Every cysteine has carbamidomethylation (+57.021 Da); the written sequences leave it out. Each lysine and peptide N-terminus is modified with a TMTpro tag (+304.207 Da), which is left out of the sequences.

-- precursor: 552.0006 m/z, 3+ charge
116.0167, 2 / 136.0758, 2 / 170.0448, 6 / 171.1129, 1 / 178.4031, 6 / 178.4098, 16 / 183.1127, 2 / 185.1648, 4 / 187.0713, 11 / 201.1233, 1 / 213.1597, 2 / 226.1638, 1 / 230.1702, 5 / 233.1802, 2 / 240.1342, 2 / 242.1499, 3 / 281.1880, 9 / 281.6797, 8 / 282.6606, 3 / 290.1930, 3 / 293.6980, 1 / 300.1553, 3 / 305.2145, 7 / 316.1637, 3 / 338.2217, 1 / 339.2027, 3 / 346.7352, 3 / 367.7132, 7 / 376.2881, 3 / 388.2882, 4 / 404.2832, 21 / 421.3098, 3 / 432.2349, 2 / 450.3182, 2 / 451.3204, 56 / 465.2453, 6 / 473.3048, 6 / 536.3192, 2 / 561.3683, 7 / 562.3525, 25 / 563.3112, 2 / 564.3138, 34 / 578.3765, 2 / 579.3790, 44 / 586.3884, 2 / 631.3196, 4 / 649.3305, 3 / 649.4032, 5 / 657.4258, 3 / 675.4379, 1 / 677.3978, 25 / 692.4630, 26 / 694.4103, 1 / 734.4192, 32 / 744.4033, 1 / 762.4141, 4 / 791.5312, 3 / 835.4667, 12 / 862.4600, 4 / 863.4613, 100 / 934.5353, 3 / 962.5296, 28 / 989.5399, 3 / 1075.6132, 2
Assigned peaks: {"451.32": "y1", "226.16": "y1 2+", "579.38": "y2", "290.19": "y2 2+", "692.46": "y3", "346.74": "y3 2+", "791.53": "y4", "404.28": "b1", "564.31": "b2", "677.40": "b3", "734.42": "b4", "863.46": "b5", "962.53": "b6", "1075.61": "b7", "561.37": "y2-H2O", "562.35": "y2-NH3", "281.68": "y2-NH3 2+", "675.44": "y3-NH3", "338.22": "y3-NH3 2+", "376.29": "a1", "536.32": "a2", "649.40": "a3", "835.47": "a5", "934.54": "a6", "171.11": "LG internal", "185.16": "VL-CO internal", "187.07": "GE internal", "213.16": "VL internal", "242.15": "LQ internal", "300.16": "LGE internal", "305.21": "cleaved tag"}
First choice: VCLGEVLQK
Reliability: high, 99%
PTMs: only the fixed ones
Precursor mass error: +1.2 ppm
Cleavages seen: 8 of 8
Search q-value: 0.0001
Species: Homo sapiens
Observed mass: 1652.980 Da
Stretches of unproven order: none

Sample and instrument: Sample from Homo sapiens. Digestion enzyme: trypsin. The measurements used Orbitrap Fusion Lumos as the mass spectrometer and HCD for fragmentation.